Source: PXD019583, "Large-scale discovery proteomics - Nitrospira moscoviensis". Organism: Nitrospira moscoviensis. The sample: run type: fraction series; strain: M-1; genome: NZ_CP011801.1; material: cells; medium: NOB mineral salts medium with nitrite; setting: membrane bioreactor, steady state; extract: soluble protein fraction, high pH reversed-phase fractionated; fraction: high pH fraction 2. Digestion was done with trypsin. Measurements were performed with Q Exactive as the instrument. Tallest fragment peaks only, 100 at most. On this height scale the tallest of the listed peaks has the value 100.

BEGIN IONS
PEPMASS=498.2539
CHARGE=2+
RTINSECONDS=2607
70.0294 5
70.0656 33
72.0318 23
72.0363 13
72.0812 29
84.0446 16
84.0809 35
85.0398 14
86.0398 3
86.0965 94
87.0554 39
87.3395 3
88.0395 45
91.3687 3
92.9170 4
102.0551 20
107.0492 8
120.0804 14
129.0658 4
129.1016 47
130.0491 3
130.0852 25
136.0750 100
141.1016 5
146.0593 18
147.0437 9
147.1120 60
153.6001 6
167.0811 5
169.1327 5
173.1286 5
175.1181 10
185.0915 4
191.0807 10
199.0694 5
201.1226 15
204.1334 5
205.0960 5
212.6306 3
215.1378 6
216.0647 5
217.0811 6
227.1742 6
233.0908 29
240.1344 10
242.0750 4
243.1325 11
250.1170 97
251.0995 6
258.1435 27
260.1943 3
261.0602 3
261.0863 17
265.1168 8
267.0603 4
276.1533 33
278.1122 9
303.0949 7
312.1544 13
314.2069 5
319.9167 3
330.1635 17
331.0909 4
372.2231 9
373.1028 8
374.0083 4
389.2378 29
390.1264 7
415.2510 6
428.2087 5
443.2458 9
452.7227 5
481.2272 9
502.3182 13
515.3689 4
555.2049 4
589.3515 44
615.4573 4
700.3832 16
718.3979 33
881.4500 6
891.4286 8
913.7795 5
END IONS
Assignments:
147.1120 y1
276.1533 y2
389.2378 y3
502.3182 y4
589.3515 y5
718.3979 y6
881.4500 y7
278.1122 b2
129.1016 y1-H2O
130.0852 y1-NH3
258.1435 y2-H2O
700.3832 y6-H2O
261.0863 b2-NH3
390.1264 b3-NH3
87.0554 a1
250.1170 a2
173.1286 int(SL-CO)
199.0694 int(ES-H2O)
201.1226 int(SL)
215.1378 int(LE-CO)
217.0811 int(ES)
227.1742 int(LL)
243.1325 int(LE)
312.1544 int(ESL-H2O)
314.2069 int(SLL)
330.1635 int(ESL)
443.2458 int(ESLL)
84.0446 Imm-E-H2O
84.0809 Imm-K-NH3
86.0965 Imm-L/I
102.0551 Imm-E
136.0750 Imm-Y
Assignment: NYESLLEK
How sure: 99%
Elemental formula: C44H70N10O16; Monoisotopic mass: 994.4971 Da; Mass error: -3.9 ppm; Share of listed intensity explained: 66%; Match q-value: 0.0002; Precursor neutral mass: 994.493 Da